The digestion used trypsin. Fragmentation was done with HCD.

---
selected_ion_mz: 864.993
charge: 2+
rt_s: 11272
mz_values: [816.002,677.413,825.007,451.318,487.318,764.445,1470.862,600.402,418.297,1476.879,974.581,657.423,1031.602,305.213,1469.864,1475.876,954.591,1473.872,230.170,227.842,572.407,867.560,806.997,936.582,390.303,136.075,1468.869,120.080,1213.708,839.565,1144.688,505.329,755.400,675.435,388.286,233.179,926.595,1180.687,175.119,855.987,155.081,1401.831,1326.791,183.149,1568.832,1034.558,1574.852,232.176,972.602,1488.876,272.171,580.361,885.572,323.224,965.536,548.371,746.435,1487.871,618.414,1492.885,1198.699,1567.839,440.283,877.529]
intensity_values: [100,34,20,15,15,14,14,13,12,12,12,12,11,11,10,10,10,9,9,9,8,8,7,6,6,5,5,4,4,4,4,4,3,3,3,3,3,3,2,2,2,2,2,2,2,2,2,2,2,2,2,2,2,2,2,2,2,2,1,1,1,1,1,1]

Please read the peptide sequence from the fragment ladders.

Precursor m/z 864.993, charge 2+, neutral mass 1727.971 Da.

The y ladder begins at 19.018 (water plus a proton) and is read from the C-terminus:
y1 451.318: +432.300 = K(+304.21)
y2 580.361: +129.043 = E
y3 677.413: +97.052 = P
y4 764.445: +87.032 = S
y5 877.529: +113.084 = L/I
y6 974.581: +97.052 = P
y7 1031.602: +57.021 = G
y8 1144.688: +113.086 = L/I
MH+ - last y ion: 584.29 = a stretch of undetermined residues

Reading the b ions from the N-terminus, with a proton (1.007) as the start:
b1 418.297: +417.290 = L/I with the terminal +304.21
b ion 755.400: +337.103 = a stretch of undetermined residues
b ion 965.536: +210.136 = a gap that fits L/I + P (order open)

Given the precursor mass, the b ion at 418.297 and the y ion at 1144.688 break bonds that are 167.00 apart: S(+79.97)

The peptide that matches is [TMTpro]-LS[Phospho]LGPLSPEK[TMTpro], with a calculated mass of 1727.972 Da. The mass differences alone cannot distinguish L from I.

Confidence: 99%
Explained peaks:
451.318	y1
580.361	y2
677.413	y3
764.445	y4
877.529	y5
974.581	y6
1031.602	y7
1144.688	y8
418.297	b1
755.400	b4
965.536	b6
746.435	y4-H2O
1213.708	y9-H3PO4
487.318	b2-H3PO4
600.402	b3-H3PO4
657.423	b4-H3PO4
867.560	b6-H3PO4
954.591	b7-H3PO4
1034.558	b7-H2O
1180.687	b9-H3PO4
390.303	a1
816.002	precursor-H3PO4++
855.987	precursor-H2O++
155.081	internal-GP
305.213	intact tag